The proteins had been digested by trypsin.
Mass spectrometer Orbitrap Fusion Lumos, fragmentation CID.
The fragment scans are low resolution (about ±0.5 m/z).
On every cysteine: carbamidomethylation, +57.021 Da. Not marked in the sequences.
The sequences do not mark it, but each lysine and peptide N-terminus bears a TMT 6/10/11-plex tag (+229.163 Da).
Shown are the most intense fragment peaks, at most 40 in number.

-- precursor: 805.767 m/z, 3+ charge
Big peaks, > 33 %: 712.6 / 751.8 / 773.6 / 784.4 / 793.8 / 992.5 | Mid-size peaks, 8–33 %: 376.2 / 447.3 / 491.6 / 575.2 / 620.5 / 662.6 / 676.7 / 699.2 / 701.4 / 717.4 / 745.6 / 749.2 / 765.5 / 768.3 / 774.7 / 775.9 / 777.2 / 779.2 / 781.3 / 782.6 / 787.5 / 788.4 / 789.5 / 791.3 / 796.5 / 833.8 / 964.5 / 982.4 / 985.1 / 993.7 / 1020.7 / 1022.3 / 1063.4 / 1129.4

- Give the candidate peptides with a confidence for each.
  LAVTSHGSPCLAWGSSQAK
Est. probability: 99%

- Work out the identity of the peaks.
  376.2 = y1; 447.3 = y2; 575.2 = y3; 749.2 = y5; 992.5 = y7; 1063.4 = y8; 717.4 = y11++; 789.5 = y13++; 701.4 = b5; 982.4 = b8; 491.6 = b8++; 620.5 = b10++; 676.7 = b11++; 712.6 = b12++; 833.8 = b14++; 985.1 = b17++; 1020.7 = b18++; 751.8 = y12-H2O++; 964.5 = b8-H2O; 796.5 = b13-H2O++

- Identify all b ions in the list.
  b5, b8, b10, b11, b12, b14, b17 and b18.

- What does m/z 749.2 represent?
  Peak at m/z 749.2, assigned y5: the last 5 residues (SSQAK), charge 1+.

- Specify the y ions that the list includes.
  y1, y2, y3, y5, y7, y8, y11 and y13.

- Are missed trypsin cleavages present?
  There are none.